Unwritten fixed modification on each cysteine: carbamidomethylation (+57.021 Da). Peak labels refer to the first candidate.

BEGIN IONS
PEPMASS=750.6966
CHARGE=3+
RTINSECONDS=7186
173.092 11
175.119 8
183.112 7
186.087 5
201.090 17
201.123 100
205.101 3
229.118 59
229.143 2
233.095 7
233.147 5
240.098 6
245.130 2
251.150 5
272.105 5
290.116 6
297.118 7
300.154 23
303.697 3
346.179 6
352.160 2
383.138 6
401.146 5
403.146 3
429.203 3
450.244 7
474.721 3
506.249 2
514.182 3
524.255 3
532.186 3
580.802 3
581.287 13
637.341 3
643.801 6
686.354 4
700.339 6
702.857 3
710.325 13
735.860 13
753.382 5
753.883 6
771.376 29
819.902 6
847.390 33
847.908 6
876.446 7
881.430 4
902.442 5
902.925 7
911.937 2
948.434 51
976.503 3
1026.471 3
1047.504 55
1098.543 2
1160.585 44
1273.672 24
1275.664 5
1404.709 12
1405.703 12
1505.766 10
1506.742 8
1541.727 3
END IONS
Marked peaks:
y1	175.119
QG internal	186.087
a2	201.123
MT-CO internal	205.101
b2	229.118
MT internal	233.095
ML internal	245.130
GMT-H2O internal	272.105
GMT internal	290.116
b3	300.154
TML internal	346.179
b4	429.203
y4	450.244
y8²⁺	474.721
y9²⁺	524.255
y10²⁺	580.802
y5	581.287
y11²⁺	637.341
y12²⁺	702.857
y6	710.325
y13²⁺	753.382
y13²⁺ 13C	753.883
y7	847.390
y16-H2O²⁺	902.442
y16-NH3²⁺	902.925
y8	948.434
y9	1047.504
y10	1160.585
y11	1273.672
y12	1404.709
y12 13C	1405.703
y13	1505.766
Peptide call: DLAEQGMTMLIVTHEMGFAR (confidence 0.99)
Modified residues: none
Formula: C96H156N26O30S3
Error: +1.6 ppm
Matched intensity: 73%
Bonds covered: 14 of 19
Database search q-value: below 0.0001
From protein: Amino acid ABC transporter ATP-binding protein (IGS65_004090, A0AAX1K593)
Protein positions: 185-204
Protein's organism: Streptococcus mutans

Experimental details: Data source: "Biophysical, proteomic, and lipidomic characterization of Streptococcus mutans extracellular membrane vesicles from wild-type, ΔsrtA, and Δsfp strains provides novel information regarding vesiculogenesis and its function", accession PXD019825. Sample from Streptococcus mutans serotype C. Experimental condition: material: cytoplasmic membrane; medium: Terleckyj defined medium; genotype: srtA deletion. enzyme=trypsin. Mass spectrometer used: Q Exactive HF.